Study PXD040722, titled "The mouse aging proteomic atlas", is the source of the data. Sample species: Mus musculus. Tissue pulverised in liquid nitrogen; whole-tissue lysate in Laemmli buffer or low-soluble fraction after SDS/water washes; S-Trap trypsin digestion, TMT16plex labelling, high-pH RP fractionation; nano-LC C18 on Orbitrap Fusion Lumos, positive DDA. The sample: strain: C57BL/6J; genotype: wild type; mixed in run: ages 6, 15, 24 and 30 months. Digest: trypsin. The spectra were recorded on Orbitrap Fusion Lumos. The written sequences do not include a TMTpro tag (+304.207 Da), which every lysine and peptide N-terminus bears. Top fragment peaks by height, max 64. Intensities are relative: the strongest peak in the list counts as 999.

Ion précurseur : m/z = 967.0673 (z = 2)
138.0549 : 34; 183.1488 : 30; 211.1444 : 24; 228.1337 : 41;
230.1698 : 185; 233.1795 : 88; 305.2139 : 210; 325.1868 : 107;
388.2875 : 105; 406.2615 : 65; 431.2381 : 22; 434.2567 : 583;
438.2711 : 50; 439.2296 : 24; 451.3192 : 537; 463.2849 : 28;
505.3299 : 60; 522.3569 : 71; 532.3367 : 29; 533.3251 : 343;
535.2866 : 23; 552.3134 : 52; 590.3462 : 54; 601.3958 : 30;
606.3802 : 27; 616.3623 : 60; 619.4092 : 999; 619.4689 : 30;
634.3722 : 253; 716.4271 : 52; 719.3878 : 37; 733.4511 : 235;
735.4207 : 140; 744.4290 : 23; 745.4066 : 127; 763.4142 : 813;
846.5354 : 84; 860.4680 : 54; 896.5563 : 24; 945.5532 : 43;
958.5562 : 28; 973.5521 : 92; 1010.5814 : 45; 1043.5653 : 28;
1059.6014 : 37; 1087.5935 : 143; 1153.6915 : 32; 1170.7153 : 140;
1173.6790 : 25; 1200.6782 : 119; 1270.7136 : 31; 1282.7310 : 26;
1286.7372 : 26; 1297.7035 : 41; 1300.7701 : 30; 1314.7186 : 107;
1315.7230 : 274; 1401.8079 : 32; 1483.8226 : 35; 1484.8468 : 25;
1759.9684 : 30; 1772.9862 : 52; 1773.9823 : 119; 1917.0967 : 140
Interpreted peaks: 451.32: y1 +K, 522.36: y2 +A, 619.41: y3 +P, 733.45: y4 +N, 846.54: y5 +L, 1170.72: y8 +PLN, 434.26: b1 +E, 533.33: b2 +V, 634.37: b3 +T, 763.41: b4 +E, 860.47: b5 +P, 973.55: b6 +L, 1087.59: b7 +N, 1200.68: b8 +L, 1314.72: b9 +N, 601.40: y3-18, 716.43: y4-17, 1153.69: y8-17, 1282.73: y9-17, 616.36: b3-18, 745.41: b4-18, 1297.70: b9-17, 406.26: a1, 505.33: a2, 606.38: a3, 735.42: a4, 945.55: a6, 1059.60: a7, 958.56: precursor-17^2, 183.15: int. PL-28, 211.14: int. PL, 228.13: int. LN, 325.19: int. PLN, 438.27: int. PLNL, 439.23: int. NLNP, 552.31: int. PLNLN, 305.21: tag ion
Plausible peptides:
  EVTEPLNLNPAK | confident, 99%
PTMs: only the fixed ones | Monoisotopic mass: 1932.1177 Da | Precursor mass error: +1.2 ppm | Intensity explained: 79% | Cleavages seen: 11 of 11 | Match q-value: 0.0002 | Organism: Mus musculus | Residues the ladder does not order: none